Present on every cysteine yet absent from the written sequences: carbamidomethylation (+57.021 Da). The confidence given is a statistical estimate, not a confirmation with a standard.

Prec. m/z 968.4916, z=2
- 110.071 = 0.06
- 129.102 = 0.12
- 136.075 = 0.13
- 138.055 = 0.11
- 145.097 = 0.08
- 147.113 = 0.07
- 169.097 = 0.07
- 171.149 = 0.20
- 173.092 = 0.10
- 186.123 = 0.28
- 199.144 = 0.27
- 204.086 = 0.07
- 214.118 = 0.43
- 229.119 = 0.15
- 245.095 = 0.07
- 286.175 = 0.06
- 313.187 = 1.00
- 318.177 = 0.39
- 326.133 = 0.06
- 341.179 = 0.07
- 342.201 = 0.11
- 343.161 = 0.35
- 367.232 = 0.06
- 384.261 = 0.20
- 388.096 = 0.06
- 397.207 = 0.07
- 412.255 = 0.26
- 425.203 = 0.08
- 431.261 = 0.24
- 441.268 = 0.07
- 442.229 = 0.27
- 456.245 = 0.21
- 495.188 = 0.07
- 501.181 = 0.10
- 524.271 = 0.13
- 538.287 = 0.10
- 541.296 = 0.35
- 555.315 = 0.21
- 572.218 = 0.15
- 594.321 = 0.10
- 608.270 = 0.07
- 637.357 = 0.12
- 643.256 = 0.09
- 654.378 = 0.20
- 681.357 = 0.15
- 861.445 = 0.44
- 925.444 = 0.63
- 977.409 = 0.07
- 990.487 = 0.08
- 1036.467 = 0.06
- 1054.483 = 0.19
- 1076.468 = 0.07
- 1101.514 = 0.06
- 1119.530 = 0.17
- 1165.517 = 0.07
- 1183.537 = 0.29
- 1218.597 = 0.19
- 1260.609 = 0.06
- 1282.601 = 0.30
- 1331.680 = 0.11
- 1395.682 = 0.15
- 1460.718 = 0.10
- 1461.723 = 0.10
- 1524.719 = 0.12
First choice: VVNVEIVEEPM(ox)SYIGGGK - near certain
Molecular formula: C85H138N20O29S; Theoretical neutral mass: 1934.9659 Da; Protein: Synemin (Synm, Q70IV5); Location: 745-762; Protein's organism: Mus musculus; Precursor neutral mass: 1934.969 Da; Residues the ladder does not order: P10-M11
Interpreted peaks:
129.10 → y1-H2O
136.08 → Imm-Y
147.11 → y1
171.15 → a2
186.12 → y2-H2O
199.14 → b2
214.12 → int(VN)
229.12 → int(VE)
245.10 → int(PM(ox))
313.19 → b3
318.18 → y4
342.20 → int(VEI)
343.16 → int(NVE)
384.26 → a4
412.26 → b4
431.26 → y5
441.27 → int(VEIV)
442.23 → int(VNVE)
456.25 → int(NVEI)
495.19 → int(PM(ox)SY)
524.27 → b5-NH3
541.30 → b5
594.32 → y6
608.27 → int(PM(ox)SYI)
637.36 → b6-NH3
654.38 → b6
681.36 → y7
861.45 → y9-CH4SO
925.44 → y9
990.49 → y10-CH4SO
1036.47 → y10-H2O
1054.48 → y10
1119.53 → y11-CH4SO
1165.52 → y11-H2O
1183.54 → y11
1218.60 → y12-CH4SO
1282.60 → y12
1331.68 → y13-CH4SO
1395.68 → y13
1460.72 → y14-CH4SO
1461.72 → y14-CH4SO 13C
1524.72 → y14

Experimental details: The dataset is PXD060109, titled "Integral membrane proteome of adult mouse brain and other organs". In terms of species, the sample is from Mus musculus. Experimental condition: genotype: wild type; material: bladder; extract: integral membrane fraction (carbonate-extracted); time: adult. Cleaved with trypsin.